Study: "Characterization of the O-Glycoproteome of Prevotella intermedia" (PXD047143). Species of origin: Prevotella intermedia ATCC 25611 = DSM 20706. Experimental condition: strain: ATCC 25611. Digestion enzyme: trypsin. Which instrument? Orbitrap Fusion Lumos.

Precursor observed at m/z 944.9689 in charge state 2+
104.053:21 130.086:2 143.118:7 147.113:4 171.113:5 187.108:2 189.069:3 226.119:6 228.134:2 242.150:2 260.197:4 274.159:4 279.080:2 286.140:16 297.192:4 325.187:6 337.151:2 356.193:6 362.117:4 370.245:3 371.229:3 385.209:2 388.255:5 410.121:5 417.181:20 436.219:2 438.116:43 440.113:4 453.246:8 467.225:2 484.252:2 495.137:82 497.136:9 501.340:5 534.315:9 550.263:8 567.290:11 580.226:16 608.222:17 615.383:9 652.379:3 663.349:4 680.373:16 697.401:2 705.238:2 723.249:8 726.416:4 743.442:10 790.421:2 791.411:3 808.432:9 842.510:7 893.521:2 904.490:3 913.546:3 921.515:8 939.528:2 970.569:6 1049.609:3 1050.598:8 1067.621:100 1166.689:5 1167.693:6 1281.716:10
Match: C(pyrocam)YMGIDVPGAVQNIQLK
How sure: 0.70
Competing matches: none close
Labelled peaks:
| m/z | ion |
|---|---|
| 147.11 | y1 |
| 260.20 | y2 |
| 388.26 | y3 |
| 501.34 | y4 |
| 615.38 | y5 |
| 743.44 | y6 |
| 842.51 | y7 |
| 913.55 | y8 |
| 970.57 | y9 |
| 1067.62 | y10 |
| 534.32 | y10^2 |
| 1166.69 | y11 |
| 1281.72 | y12 |
| 726.42 | y14^2 |
| 438.12 | b3 |
| 495.14 | b4 |
| 608.22 | b5 |
| 723.25 | b6 |
| 130.09 | y1-NH3 |
| 370.25 | y3-H2O |
| 371.23 | y3-NH3 |
| 1050.60 | y10-NH3 |
| 705.24 | b6-H2O |
| 279.08 | a2 |
| 410.12 | a3 |
| 580.23 | a5 |
| 143.12 | internal-GI-CO |
| 171.11 | internal-GI |
| 189.07 | internal-MG |
| 226.12 | internal-PGA |
| 228.13 | internal-VQ |
| 242.15 | internal-IQ |
| 286.14 | internal-GID |
| 325.19 | internal-VPGA |
| 356.19 | internal-QNI |
| 385.21 | internal-GIDV |
| 417.18 | internal-MGID |
| 453.25 | internal-PGAVQ |
| 484.25 | internal-QNIQ |
| 567.29 | internal-PGAVQN |
| 104.05 | immonium M |
| 1167.69 | y11 13C |